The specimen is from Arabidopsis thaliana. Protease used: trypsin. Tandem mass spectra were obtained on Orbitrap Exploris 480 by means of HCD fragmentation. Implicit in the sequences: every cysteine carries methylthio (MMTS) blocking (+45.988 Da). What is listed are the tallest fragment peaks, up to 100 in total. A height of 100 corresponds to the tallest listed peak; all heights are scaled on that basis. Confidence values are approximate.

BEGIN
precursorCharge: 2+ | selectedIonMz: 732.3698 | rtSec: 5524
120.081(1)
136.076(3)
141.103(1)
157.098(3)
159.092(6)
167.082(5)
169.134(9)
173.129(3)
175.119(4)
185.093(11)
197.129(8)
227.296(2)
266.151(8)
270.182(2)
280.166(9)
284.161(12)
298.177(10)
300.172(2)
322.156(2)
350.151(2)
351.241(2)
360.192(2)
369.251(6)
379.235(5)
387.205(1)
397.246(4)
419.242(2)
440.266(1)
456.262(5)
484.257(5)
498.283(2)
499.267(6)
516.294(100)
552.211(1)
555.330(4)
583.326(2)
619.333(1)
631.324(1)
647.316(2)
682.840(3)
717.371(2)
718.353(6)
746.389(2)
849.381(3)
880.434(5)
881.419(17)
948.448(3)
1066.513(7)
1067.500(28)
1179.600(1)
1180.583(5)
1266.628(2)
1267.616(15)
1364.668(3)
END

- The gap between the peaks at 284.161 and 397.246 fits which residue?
  The gap is 113.085, which matches leucine or isoleucine (L/I), residue mass 113.084.

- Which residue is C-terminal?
  R = arginine.

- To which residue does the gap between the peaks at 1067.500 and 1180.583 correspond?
  The gap equals 113.083 and corresponds to leucine or isoleucine (L/I), which has a residue mass of 113.084.

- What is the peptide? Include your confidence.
  1) VPSIWYSN[Deamidated]PPFR (confidence 0.99)

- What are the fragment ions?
  Imm-F 120.081; Imm-Y 136.076; internal PS-CO 157.098; Imm-W 159.092; internal PS-H2O 167.082; a2 169.134; y1 175.119; internal PS 185.093; b2 197.129; b3-H2O 266.151; internal PSI-H2O 280.166; b3 284.161; internal PSI 298.177; internal IW 300.172; internal WY-CO 322.156; internal WY 350.151; a4 369.251; b4-H2O 379.235; internal SIW 387.205; b4 397.246; y3 419.242; internal PSIW 484.257; y4-H2O 498.283; y4-NH3 499.267; y4 516.294; internal WYSN[Deamidated] 552.211; a5 555.330; b5 583.326; y5 631.324; y11 2+ 682.840; y6 718.353; b6 746.389; y7 881.419; b8 948.448; y8 1067.500; y9 1180.583; y10 1267.616; y11 1364.668

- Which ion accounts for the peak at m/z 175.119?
  The peak at m/z 175.119 comes from y1, that is, the last residue (R), charge 1+.

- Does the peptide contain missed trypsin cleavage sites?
  No, none.

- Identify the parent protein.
  Methylcrotonoyl-CoA carboxylase subunit alpha, mitochondrial (MCCA, Q42523), residues 530 to 541 (shared; other genes: 2).